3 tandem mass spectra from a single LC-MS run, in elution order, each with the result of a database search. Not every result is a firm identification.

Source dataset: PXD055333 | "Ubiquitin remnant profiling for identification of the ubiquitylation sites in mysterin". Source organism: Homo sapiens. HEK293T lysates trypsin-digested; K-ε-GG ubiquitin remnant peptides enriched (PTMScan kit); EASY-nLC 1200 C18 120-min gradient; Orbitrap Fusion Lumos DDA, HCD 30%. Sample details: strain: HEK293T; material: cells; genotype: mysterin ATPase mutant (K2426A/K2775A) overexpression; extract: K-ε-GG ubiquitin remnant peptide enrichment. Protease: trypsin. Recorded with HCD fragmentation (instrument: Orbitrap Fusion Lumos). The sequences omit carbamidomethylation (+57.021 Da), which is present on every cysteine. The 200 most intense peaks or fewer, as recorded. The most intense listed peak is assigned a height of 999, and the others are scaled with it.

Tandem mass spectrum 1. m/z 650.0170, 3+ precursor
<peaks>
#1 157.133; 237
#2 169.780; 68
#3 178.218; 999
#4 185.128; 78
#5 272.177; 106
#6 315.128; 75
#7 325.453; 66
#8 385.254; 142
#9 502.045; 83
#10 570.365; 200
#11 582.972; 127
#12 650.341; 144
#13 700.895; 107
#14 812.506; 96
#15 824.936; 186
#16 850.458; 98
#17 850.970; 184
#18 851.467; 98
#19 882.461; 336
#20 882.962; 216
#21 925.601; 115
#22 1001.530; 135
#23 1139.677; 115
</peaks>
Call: ALDTM[Oxidation]NFDVIK[GG]GKPIR (strong)
Mods: oxidation on M5 and a diglycine remnant of ubiquitin on K11
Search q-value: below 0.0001
Species: Homo sapiens
Fragment ions:
* 385.25 = y(3) +PIR
* 570.37 = y(5) +GK
* 812.51 = y(6) +K[GG]
* 925.60 = y(7) +I
* 1139.68 = y(9) +DV
* 700.90 = y(11)^2 +NF
* 824.94 = y(13)^2 +TM[Oxidation]
* 882.46 = y(14)^2 +D
* 185.13 = b(2) +AL
* 850.46 = y(14)-CH4SO^2
* 157.13 = a(2)
* 882.96 = y(14)^2 13C

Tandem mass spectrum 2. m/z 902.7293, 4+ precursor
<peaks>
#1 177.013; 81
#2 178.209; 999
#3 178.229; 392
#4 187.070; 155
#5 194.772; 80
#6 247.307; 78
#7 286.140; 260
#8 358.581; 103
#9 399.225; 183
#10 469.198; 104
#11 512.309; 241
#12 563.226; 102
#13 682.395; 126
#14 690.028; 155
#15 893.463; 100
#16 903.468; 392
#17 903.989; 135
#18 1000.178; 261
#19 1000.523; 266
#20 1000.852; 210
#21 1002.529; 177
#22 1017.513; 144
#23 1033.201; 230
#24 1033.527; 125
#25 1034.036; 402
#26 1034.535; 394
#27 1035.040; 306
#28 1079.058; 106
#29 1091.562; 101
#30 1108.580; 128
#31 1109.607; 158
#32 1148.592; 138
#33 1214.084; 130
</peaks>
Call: DAVLLVFANK[GG]QDLPNAM[Oxidation]NAAEITDKLGLHSLR (weak)
Fragment ions:
* 682.40 = y(6)
* 1034.04 = y(19)^2
* 187.07 = b(2) +DA
* 286.14 = b(3) +V
* 399.23 = b(4) +L
* 512.31 = b(5) +L
* 1034.54 = y(19)^2 13C
* 1035.04 = y(19)^2 13C2

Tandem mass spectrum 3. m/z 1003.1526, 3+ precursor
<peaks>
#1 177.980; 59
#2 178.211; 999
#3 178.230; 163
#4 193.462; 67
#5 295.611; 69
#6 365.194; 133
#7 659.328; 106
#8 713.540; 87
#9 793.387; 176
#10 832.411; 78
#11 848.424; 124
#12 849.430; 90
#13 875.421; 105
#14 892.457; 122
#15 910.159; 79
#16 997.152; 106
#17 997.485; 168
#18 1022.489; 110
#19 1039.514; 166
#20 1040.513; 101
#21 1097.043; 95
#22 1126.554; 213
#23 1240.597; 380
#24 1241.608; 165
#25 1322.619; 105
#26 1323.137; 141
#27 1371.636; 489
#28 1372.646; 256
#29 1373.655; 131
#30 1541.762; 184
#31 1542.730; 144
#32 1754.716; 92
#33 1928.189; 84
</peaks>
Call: QVHPDTGISSK[GG]AMGIMNSFVNDIFER (strong)
Mods: a diglycine remnant of ubiquitin on K11
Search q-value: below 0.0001
Fragment ions:
* 793.39 = y(6)
* 892.46 = y(7) +V
* 1039.51 = y(8) +F
* 1126.55 = y(9) +S
* 1240.60 = y(10) +N
* 1371.64 = y(11) +M
* 1541.76 = y(13) +GI
* 365.19 = b(3) +QVH
* 848.42 = b(8)
* 1022.49 = b(10) +SS
* 875.42 = y(7)-NH3
* 659.33 = b(12)-H2O^2
* 997.15 = prec-H2O^3
* 849.43 = b(8) 13C
* 997.49 = prec-H2O^3 13C
* 1040.51 = y(8) 13C
* 1241.61 = y(10) 13C
* 1372.65 = y(11) 13C
* 1373.66 = y(11) 13C2